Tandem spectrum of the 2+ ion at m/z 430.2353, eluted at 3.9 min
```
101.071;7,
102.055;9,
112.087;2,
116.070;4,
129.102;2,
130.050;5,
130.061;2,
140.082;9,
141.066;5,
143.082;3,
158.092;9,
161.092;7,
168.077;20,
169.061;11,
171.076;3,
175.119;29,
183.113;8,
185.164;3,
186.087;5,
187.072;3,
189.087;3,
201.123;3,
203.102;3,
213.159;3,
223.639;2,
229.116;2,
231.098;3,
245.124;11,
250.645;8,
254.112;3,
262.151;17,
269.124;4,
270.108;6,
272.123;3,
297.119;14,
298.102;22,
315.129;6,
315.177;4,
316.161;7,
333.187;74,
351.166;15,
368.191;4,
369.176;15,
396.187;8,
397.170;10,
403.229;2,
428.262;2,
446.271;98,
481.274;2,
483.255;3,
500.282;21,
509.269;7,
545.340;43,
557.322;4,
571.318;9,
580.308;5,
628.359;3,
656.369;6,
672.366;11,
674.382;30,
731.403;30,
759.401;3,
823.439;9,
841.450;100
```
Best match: QGEVLASR [firm]
Mods: none
Formula: C35H62N12O13
Precursor error: +0.1 ppm
Share of listed intensity explained: 64%
Bond coverage: 7 of 7
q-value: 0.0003
Neutral mass: 858.456 Da
Interpreted peaks:
* 101.071 = a1
* 102.055 = Imm-E
* 112.087 = Imm-R-NH3
* 158.092 = a2
* 168.077 = b2-H2O
* 169.061 = b2-NH3
* 175.119 = y1
* 185.164 = internal VL-CO
* 186.087 = b2
* 187.072 = internal GE
* 201.123 = internal EV-CO
* 213.159 = internal VL
* 223.639 = y4++
* 229.116 = internal EV
* 245.124 = y2-NH3
* 262.151 = y2
* 297.119 = b3-H2O
* 298.102 = b3-NH3
* 315.129 = b3
* 315.177 = y3-H2O
* 316.161 = y3-NH3
* 333.187 = y3
* 396.187 = b4-H2O
* 397.170 = b4-NH3
* 428.262 = y4-H2O
* 446.271 = y4
* 509.269 = b5-H2O
* 545.340 = y5
* 580.308 = b6-H2O
* 656.369 = y6-H2O
* 674.382 = y6
* 731.403 = y7

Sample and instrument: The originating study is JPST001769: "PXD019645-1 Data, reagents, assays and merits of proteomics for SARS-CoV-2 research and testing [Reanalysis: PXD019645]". Enzymatic digestion was performed using trypsin. The instrument used was Orbitrap Fusion Lumos.